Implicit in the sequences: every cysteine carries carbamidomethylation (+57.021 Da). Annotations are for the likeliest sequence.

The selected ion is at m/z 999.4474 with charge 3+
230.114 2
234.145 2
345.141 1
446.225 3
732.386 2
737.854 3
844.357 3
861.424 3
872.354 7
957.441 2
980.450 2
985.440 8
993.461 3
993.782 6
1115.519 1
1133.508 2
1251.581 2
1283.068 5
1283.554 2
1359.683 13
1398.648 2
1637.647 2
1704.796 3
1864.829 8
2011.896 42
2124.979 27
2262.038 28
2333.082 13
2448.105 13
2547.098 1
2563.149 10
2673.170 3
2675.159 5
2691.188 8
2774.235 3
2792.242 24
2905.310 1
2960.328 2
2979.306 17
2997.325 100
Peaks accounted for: 732.386 = y6, 861.424 = y7 +E, 1359.683 = y11, 737.854 = y12++ +D, 1704.796 = y14 +TE, 1864.829 = y15 +C, 2011.896 = y16 +F, 2124.979 = y17 +I, 2262.038 = y18 +H, 2333.082 = y19 +A, 2448.105 = y20 +D, 2563.149 = y21 +D, 2691.188 = y22 +Q, 2792.242 = y23 +T, 872.354 = b8, 985.440 = b9 +I, 1637.647 = b14, 1115.519 = y9-NH3, 2673.170 = y22-H2O, 2774.235 = y23-H2O, 844.357 = a8, 957.441 = a9, 230.114 = internal TQ, 345.141 = internal TQD
Sequence: GFTQDDAHIFCTEDQVRDEVNACIR (99%)
Formula: C124H190N38O45S2 | Calculated mass: 2995.3189 Da | Explained intensity: 60% | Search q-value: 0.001

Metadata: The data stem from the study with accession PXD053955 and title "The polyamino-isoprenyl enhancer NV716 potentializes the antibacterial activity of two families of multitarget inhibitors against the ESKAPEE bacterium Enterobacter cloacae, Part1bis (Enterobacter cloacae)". Sample origin: Enterobacter cloacae. Proteolysis: trypsin. Acquisition was done on Q Exactive Plus. Multiply charged fragments may be listed at their singly charged m/z, since the data were charge-deconvoluted.